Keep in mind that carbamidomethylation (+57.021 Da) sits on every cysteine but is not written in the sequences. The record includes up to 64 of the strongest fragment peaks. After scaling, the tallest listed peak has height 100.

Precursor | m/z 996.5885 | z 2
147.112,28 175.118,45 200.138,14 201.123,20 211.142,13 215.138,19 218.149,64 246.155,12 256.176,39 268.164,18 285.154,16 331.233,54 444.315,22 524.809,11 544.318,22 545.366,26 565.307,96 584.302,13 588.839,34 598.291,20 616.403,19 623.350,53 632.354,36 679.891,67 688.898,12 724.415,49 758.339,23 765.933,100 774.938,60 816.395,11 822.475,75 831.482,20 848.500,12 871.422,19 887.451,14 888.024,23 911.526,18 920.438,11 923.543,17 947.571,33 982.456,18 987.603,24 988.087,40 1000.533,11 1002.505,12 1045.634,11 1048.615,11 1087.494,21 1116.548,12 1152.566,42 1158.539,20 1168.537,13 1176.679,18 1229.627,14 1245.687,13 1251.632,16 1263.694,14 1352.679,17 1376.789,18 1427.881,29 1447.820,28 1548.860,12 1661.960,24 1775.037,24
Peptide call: RVPPDVLAVTGASLATLLAK
Assignment confidence: almost certain, 99%
Next best: none close
Modifications: none
Chemical formula: C90H158N24O26
Theoretical neutral mass: 1991.1779 Da
Precursor mass error: -7.8 ppm
Intensity explained: 75%
Backbone bonds with an ion: 13 of 19
Neutral mass: 1991.162 Da
Cleavage: one end was not made by the enzyme
Order taken from the database: R1-V2, P3-D5, V6-A8, G11-A12
Marked peaks: 147.112 = y1, 200.138 = y2-H2O, 201.123 = y2-NH3, 215.138 = int TL, 218.149 = y2, 256.176 = b2, 331.233 = y3, 444.315 = y4, 524.809 = b10++, 544.318 = b11-H2O++, 545.366 = y5, 565.307 = b5, 588.839 = b12++, 616.403 = y6, 623.350 = b13-H2O++, 632.354 = b13++, 679.891 = b14-H2O++, 688.898 = b14++, 724.415 = b15++, 765.933 = b16-H2O++, 774.938 = b16++, 822.475 = b17-H2O++, 831.482 = b17++, 848.500 = b8, 888.024 = b18++, 923.543 = b19++, 947.571 = b9, 987.603 = precursor-H2O++, 988.087 = precursor-NH3++, 1045.634 = y11, 1048.615 = b10, 1176.679 = b12, 1245.687 = b13-H2O, 1263.694 = b13, 1376.789 = b14, 1427.881 = y15, 1447.820 = b15, 1548.860 = b16, 1661.960 = b17, 1775.037 = b18

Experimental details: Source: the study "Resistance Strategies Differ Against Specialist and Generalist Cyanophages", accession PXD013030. Conditions of this sample: organism: Synechococcus; treatment: cyanophage infection. Enzyme: trypsin. Setup: Q Exactive, HCD.